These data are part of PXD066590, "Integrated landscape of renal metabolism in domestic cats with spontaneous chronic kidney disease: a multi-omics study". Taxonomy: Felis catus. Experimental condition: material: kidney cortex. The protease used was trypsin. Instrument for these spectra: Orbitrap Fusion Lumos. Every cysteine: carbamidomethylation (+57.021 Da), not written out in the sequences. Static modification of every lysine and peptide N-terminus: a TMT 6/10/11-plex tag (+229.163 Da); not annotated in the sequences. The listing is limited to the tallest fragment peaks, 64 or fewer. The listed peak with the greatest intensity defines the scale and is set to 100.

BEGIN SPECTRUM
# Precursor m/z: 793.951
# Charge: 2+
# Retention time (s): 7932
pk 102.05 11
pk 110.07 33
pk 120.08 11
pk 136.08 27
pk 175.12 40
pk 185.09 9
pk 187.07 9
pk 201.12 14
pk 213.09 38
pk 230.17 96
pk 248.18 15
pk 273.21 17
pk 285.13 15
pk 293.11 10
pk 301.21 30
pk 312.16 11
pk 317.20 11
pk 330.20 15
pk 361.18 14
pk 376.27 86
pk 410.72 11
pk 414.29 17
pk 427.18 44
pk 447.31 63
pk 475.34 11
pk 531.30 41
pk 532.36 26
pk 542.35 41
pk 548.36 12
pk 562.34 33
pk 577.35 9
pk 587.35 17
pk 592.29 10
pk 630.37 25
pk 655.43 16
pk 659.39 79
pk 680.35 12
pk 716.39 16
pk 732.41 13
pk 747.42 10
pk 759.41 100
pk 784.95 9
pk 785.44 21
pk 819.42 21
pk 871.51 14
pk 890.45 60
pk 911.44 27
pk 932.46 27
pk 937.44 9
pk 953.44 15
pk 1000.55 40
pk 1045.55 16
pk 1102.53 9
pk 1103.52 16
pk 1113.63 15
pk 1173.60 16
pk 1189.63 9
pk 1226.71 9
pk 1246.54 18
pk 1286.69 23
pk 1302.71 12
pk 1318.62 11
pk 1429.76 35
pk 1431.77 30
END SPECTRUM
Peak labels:
| m/z | ion |
|---|---|
| 175.12 | y1 +R |
| 361.18 | y3 +GE |
| 587.35 | y5 +IL |
| 716.39 | y6 +E |
| 932.46 | y8 +SE |
| 1045.55 | y9 +I |
| 1173.60 | y10 +Q |
| 1286.69 | y11 +L |
| 301.21 | b1 +A |
| 414.29 | b2 +L |
| 542.35 | b3 +Q |
| 655.43 | b4 +I |
| 871.51 | b6 +SE |
| 1000.55 | b7 +E |
| 1113.63 | b8 +I |
| 1226.71 | b9 +L |
| 273.21 | a1 |
| 784.95 | parent-H2O^2+ |
| 785.44 | parent-NH3^2+ |
| 102.05 | imm(E) |
| 230.17 | intact tag |
Best hit: ALQISEEILGER
Chance of being right: 0.99
Modified residues: only the fixed ones | Theoretical neutral mass: 1585.8878 Da | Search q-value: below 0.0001 | Organism: Felis catus | Precursor neutral mass: 1585.887 Da | Order taken from the database: S5-E6, G10-E11